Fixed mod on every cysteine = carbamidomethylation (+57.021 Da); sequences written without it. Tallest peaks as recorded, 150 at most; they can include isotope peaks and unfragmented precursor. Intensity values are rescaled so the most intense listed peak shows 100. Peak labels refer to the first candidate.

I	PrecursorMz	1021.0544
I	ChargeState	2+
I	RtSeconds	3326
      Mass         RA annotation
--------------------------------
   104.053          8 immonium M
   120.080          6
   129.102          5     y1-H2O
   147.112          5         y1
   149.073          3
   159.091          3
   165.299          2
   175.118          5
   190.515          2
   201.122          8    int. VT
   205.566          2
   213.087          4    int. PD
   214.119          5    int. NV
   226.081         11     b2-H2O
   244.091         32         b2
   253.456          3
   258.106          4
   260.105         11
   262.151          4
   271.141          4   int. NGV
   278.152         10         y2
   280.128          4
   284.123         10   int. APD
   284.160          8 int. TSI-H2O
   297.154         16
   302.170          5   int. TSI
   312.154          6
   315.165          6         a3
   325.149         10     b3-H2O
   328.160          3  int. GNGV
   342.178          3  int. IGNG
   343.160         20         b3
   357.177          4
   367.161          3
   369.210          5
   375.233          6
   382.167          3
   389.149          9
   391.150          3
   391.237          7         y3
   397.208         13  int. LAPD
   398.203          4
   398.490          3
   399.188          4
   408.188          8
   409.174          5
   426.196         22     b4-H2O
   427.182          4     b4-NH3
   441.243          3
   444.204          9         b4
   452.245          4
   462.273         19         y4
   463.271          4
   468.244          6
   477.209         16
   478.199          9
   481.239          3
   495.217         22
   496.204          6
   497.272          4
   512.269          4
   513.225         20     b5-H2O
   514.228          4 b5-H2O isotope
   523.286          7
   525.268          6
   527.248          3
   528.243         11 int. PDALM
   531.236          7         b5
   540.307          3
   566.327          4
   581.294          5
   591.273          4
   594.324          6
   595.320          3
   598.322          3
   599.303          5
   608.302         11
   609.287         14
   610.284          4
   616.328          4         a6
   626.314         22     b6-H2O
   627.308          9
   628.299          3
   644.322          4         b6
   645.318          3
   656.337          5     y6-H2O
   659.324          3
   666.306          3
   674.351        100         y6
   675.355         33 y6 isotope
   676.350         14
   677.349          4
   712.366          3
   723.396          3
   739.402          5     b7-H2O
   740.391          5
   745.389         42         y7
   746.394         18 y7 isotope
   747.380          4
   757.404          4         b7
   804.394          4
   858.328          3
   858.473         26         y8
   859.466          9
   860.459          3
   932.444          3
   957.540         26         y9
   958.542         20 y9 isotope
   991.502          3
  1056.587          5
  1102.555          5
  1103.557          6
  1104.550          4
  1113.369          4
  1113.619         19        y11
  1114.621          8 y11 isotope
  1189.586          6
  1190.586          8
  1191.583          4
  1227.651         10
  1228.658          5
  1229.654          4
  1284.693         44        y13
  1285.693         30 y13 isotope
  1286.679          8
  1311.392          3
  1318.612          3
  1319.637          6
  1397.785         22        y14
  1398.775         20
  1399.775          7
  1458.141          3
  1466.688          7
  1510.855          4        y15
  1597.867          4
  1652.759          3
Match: ENVTSIIGNGVVLAPDALMK - high, 99%
Chemical formula: C89H153N23O29S | Monoisotopic mass: 2040.0925 Da | Precursor mass error: +0.8 ppm | Bonds covered: 15 of 19 | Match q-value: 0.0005

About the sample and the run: Protease used: trypsin. The instrument used was Q Exactive HF-X.